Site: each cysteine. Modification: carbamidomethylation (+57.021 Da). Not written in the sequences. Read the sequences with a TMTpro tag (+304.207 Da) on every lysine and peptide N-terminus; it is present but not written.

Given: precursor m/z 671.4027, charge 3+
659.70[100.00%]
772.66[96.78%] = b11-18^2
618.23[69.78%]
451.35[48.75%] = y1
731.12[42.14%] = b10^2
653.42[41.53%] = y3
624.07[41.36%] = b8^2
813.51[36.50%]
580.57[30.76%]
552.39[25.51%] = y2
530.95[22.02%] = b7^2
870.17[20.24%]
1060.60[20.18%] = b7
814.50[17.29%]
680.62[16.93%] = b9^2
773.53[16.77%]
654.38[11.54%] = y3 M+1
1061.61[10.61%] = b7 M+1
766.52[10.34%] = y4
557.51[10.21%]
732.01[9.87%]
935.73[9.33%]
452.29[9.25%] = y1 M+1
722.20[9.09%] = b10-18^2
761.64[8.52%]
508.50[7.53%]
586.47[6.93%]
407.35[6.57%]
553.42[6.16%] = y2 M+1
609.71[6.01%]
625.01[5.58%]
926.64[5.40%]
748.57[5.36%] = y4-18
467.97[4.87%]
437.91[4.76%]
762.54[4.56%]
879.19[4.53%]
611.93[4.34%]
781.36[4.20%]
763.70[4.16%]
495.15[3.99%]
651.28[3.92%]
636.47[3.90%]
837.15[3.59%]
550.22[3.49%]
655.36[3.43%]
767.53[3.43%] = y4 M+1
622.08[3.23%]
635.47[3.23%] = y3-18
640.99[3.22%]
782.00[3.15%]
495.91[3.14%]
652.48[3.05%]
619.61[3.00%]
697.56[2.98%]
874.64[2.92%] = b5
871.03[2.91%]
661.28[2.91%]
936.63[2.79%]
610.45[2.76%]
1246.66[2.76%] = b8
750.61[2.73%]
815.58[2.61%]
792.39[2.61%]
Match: ETLLLDAWLTTK
Assignment confidence: confident, 99%
Not ruled out: none found
Mods: only the fixed ones; Matched intensity: 48%; Cleavages seen: 6 of 11; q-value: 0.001; Protein match: Spectrin beta chain, non-erythrocytic 5 (SPTBN5, Q9NRC6); Taxon: Homo sapiens

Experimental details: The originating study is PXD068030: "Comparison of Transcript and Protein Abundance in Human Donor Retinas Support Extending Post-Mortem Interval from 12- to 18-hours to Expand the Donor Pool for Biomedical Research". Sampled organism(s): Homo sapiens. Digestion protease: trypsin. Instrument and fragmentation method: Orbitrap Eclipse, CID. Fragments were measured at unit resolution, so match them within 0.5 m/z.